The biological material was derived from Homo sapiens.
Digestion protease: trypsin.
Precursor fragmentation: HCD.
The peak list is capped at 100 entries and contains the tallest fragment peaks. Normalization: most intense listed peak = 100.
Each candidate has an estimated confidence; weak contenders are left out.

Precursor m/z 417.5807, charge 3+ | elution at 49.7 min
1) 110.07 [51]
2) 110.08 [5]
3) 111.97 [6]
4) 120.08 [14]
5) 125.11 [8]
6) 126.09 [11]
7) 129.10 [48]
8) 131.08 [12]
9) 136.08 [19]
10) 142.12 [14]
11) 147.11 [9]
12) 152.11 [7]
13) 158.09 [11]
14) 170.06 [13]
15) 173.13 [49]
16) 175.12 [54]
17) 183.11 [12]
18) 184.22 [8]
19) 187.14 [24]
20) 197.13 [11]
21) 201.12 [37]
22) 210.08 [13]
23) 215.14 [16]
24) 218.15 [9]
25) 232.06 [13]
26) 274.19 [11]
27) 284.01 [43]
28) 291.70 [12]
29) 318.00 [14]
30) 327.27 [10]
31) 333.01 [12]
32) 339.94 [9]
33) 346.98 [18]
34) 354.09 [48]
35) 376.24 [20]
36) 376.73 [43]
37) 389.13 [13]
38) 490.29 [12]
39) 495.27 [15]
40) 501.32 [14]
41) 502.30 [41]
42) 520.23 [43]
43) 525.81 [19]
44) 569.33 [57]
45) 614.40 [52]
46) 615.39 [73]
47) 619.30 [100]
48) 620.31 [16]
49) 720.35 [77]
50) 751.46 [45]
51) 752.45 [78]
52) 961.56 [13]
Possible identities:
  LSANLHLVLN[Deamidated]R, weak, 55%
  LSAN[Deamidated]LHLVLNR, weak, 45%
Protein's organism: Homo sapiens
What each peak is (best match):
mz,ion
110.07,imm H
158.09,y1-NH3
173.13,a2
175.12,y1
183.11,b2-H2O
201.12,b2
376.73,y6++
490.29,y8++
502.30,y4
525.81,y9++
569.33,y10++
615.39,y5
752.45,y6